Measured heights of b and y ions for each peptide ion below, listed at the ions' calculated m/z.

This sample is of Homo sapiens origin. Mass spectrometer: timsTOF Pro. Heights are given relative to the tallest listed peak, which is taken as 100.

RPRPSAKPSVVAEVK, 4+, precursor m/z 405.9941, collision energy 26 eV
246.18 ... 57 "y2"
333.20 ... 69 "b6++"
397.24 ... 88 "b7++"
445.77 ... 59 "b8++"
446.26 ... 41 "y4"
489.29 ... 62 "b9++"
507.32 ... 66 "b4"
538.82 ... 100 "b10++"
545.33 ... 53 "y5"
644.40 ... 53 "y6"
665.38 ... 32 "b6"
731.43 ... 40 "y7"

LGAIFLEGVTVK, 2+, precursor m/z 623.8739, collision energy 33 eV
242.15 ... 35 "b3"
246.18 ... 12 "y2"
347.23 ... 51 "y3"
355.23 ... 35 "b4"
446.30 ... 46 "y4"
502.30 ... 49 "b5"
503.32 ... 94 "y5"
615.39 ... 47 "b6"
632.36 ... 50 "y6"
745.45 ... 67 "y7"
892.51 ... 100 "y8"
1005.60 ... 34 "y9"
1076.64 ... 19 "y10"
1133.66 ... 29 "y11"

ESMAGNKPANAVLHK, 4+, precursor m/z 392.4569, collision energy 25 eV
284.17 ... 100 "y2"
397.26 ... 79 "y3"
425.25 ... 49 "y8++"
489.30 ... 46 "y9++"
496.32 ... 98 "y4"
567.36 ... 51 "y5"
574.83 ... 76 "y11++"
681.40 ... 32 "y6"
849.49 ... 64 "y8"
977.59 ... 39 "y9"

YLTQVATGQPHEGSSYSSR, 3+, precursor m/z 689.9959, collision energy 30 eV
277.15 ... 39 "b2"
378.20 ... 33 "b3"
505.22 ... 38 "y9++"
506.26 ... 67 "b4"
553.75 ... 49 "y10++"
599.28 ... 42 "y5"
605.33 ... 36 "b5"
646.29 ... 34 "y12++"
696.81 ... 48 "y13++"
732.33 ... 83 "y14++"
743.33 ... 44 "y7"
781.86 ... 100 "y15++"
845.89 ... 34 "y16++"
872.37 ... 35 "y8"
896.42 ... 62 "y17++"
962.49 ... 47 "b9"
1009.43 ... 33 "y9"
1106.49 ... 12 "y10"